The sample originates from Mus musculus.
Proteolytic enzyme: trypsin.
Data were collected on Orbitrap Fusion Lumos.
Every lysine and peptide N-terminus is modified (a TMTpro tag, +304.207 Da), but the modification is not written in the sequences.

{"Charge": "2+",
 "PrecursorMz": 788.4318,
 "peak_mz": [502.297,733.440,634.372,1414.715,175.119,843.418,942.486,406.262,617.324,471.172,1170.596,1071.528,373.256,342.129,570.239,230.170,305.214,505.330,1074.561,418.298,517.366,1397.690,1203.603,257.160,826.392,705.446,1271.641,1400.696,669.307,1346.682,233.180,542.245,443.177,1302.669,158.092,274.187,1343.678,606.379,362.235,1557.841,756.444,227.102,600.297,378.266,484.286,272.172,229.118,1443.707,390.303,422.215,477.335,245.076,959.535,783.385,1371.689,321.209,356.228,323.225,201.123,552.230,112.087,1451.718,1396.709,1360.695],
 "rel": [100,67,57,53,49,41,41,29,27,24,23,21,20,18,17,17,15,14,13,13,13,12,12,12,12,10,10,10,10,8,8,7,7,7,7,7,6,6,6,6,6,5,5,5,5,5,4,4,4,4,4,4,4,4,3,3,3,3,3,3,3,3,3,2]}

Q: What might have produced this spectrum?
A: TVEVPEDEVVR - very strong, 99%

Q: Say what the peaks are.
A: 502.297 y4 | 733.440 b4 | 634.372 b3 | 175.119 y1 | 843.418 y7 | 942.486 y8 | 406.262 b1 | 617.324 y5 | 471.172 internal-PEDE | 1170.596 y10 | 1071.528 y9 | 373.256 y3 | 342.129 internal-PED | 570.239 internal-PEDEV | 305.214 cleaved tag | 505.330 b2 | 1074.561 b7 | 1203.603 b8 | 257.160 y2-NH3 | 826.392 y7-NH3 | 705.446 a4 | 669.307 internal-PEDEVV | 1302.669 b9 | 158.092 y1-NH3 | 274.187 y2 | 606.379 a3 | 227.102 internal-PE | 600.297 y5-NH3 | 378.266 a1 | 484.286 y4-H2O | 229.118 internal-VE | 422.215 y7(2+) | 477.335 a2 | 245.076 internal-ED | 959.535 b6 | 356.228 y3-NH3 | 201.123 internal-VE-CO | 112.087 immonium R-NH3